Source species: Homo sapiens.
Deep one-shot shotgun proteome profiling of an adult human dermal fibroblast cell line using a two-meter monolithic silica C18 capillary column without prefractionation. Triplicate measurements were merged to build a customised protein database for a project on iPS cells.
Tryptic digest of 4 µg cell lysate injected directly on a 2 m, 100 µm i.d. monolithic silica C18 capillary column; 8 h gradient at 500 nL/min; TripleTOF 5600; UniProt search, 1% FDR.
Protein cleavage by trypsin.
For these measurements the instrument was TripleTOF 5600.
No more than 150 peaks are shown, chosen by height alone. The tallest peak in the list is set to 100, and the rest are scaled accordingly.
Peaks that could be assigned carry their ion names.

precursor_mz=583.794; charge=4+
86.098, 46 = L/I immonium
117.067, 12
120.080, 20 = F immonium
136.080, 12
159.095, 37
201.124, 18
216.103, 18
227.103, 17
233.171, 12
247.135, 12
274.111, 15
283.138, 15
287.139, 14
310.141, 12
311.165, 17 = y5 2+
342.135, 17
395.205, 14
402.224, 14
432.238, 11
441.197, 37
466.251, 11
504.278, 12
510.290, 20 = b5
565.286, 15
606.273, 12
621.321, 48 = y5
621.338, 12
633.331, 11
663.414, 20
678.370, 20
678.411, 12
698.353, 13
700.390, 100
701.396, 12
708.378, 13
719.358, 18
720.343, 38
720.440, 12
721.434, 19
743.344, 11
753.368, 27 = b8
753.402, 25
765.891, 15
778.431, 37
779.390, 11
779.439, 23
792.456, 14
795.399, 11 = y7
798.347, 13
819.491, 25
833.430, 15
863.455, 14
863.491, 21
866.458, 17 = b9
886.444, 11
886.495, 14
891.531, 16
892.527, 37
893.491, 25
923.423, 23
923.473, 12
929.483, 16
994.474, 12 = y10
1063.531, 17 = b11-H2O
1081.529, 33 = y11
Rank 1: GPLLEDGALSQAVSAGASSPEFTK
Estimated confidence: 90%
PTMs: none | Share of listed intensity explained: 21% | Source protein: Protein FAM98A (FAM98A, Q8NCA5) | Location: 21-44 | Precursor neutral mass: 2331.147 Da